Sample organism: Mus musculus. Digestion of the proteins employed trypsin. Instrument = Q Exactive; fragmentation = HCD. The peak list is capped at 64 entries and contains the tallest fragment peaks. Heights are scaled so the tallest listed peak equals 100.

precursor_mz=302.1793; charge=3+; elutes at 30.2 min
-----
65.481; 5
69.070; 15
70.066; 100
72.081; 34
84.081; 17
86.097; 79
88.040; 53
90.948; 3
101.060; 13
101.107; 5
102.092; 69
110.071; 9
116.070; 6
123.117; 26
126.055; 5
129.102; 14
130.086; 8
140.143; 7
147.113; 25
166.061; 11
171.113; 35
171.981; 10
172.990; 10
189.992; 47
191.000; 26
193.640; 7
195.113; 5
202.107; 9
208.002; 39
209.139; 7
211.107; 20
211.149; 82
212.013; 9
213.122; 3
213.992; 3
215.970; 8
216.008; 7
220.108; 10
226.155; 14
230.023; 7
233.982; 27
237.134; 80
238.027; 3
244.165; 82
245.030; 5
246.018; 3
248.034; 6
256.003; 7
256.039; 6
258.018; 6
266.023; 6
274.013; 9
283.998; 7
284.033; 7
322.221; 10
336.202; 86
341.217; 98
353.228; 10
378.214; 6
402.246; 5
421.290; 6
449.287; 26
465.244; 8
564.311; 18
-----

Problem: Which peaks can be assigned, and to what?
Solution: y(1) = 147.113, y(2) = 244.165, y(3) = 341.217, y(3)++ = 171.113, b(2) = 237.134, b(3) = 336.202, b(4) = 449.287, b(5) = 564.311, y(1)-H2O = 129.102, y(1)-NH3 = 130.086, y(2)-H2O = 226.155, a(2) = 209.139, a(4) = 421.290, internal PP = 195.113, internal HVID = 465.244, Imm-P = 70.066, Imm-V = 72.081, Imm-K-NH3 = 84.081, Imm-L/I = 86.097, Imm-D = 88.040, Imm-K = 101.107, Imm-H = 110.071

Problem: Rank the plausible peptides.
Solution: VHVIDPPK
Reliability: 0.99

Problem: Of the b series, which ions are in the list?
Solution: b2, b3, b4 and b5.

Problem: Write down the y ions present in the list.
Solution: y1, y2 and y3.